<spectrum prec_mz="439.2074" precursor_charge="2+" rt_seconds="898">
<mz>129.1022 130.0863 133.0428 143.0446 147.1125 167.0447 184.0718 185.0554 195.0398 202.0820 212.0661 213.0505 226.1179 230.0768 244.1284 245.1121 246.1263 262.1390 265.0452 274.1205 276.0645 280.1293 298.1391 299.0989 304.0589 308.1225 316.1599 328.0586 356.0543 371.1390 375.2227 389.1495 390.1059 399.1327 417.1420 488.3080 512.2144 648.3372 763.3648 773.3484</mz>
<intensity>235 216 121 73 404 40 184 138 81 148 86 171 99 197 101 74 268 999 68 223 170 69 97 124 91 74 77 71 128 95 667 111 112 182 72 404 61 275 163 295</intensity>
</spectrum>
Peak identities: {"147.1125": "y1", "262.1390": "y2", "375.2227": "y3", "488.3080": "y4", "648.3372": "y5", "763.3648": "y6", "230.0768": "b2", "390.1059": "b3", "129.1022": "y1-H2O", "130.0863": "y1-NH3", "244.1284": "y2-H2O", "245.1121": "y2-NH3", "316.1599": "y5-NH3^2+", "212.0661": "b2-H2O", "213.0505": "b2-NH3", "202.0820": "a2", "246.1263": "int(C[Carbamidomethyl]I-CO)", "274.1205": "int(C[Carbamidomethyl]I)", "276.0645": "int(DC[Carbamidomethyl])", "389.1495": "int(DC[Carbamidomethyl]I)", "133.0428": "imm. C(cam)"}
Candidate: NDC[Carbamidomethyl]IIDK, very high
Modified residues: carbamidomethylation on C3
Elemental formula: C35H60N10O14S
Theoretical neutral mass: 876.4011 Da
Precursor error: -1.0 ppm
Explained intensity: 72%
Bonds covered: 6 of 6
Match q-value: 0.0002
Observed mass: 876.400 Da
Order not fixed by the main ion series: none

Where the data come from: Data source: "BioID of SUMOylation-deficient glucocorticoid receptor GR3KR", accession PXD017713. Biological source: Homo sapiens. Biotinylated proteins purified on Strep-Tactin beads, eluted with biotin, reduced, alkylated, trypsin digested, C18 cleanup; nanoLC C18 60-min gradient on Orbitrap Elite, DDA top20 CID in ion trap. Sample details: strain: Flp-In 293 T-REx; material: cells; genotype: BirA*-GR3KR SUMOylation-deficient glucocorticoid receptor (K277,293,703R), tetracycline-inducible; treatment: dexamethasone; time: 6 h; extract: Strep-Tactin biotin pull-down. Protease for the digest: trypsin. Which instrument and fragmentation? LTQ Orbitrap Elite and HCD.